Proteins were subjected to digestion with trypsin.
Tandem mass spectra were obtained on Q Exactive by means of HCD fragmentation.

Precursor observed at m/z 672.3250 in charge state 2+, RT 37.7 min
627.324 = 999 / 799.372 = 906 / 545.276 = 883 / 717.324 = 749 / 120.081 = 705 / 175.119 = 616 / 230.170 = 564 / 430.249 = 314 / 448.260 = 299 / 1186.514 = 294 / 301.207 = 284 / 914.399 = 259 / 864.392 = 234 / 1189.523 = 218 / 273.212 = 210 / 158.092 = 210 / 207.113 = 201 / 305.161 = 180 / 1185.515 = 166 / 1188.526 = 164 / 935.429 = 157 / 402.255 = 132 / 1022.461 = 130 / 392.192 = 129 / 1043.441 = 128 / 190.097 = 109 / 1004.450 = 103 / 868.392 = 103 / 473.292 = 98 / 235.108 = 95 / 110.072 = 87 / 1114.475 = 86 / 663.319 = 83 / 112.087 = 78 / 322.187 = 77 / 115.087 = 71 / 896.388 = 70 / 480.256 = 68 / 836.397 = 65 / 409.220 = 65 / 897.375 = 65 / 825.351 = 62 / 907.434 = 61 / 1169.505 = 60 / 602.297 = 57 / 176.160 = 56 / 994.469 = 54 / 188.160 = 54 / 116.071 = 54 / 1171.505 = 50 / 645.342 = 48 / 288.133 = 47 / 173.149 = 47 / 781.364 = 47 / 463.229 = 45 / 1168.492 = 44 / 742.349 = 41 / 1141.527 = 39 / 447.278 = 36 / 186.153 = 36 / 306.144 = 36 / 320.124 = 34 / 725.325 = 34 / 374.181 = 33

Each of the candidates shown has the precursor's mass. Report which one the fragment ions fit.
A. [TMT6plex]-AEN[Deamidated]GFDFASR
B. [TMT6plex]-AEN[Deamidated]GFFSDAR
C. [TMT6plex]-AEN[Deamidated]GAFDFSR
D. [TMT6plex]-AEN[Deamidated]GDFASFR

Candidate D: [TMT6plex]-AEN[Deamidated]GDFASFR.

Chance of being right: 0.99
Matched peaks: imm. R-NH3 = 112.087; imm. F = 120.081; y_1-NH3 = 158.092; y_1 = 175.119; internal SF-CO = 207.113; whole tag = 230.170; internal SF = 235.108; a_1 = 273.212; internal FAS-H2O = 288.133; b_1 = 301.207; y_2-NH3 = 305.161; internal FAS = 306.144; internal GDF = 320.124; y_2 = 322.187; y_3-NH3 = 392.192; a_2 = 402.255; y_3 = 409.220; b_2 = 430.249; y_4-NH3 = 463.229; y_4 = 480.256; b_3 = 545.276; b_4 = 602.297; y_5 = 627.324; prec-H2O++ = 663.319; b_5 = 717.324; y_6-NH3 = 725.325; y_6 = 742.349; y_7-H2O = 781.364; y_7 = 799.372; a_6 = 836.397; b_6 = 864.392; y_8-H2O = 896.388; y_8-NH3 = 897.375; a_7 = 907.434; y_8 = 914.399; b_7 = 935.429; a_8 = 994.469; b_8-H2O = 1004.450; b_8 = 1022.461; y_9 = 1043.441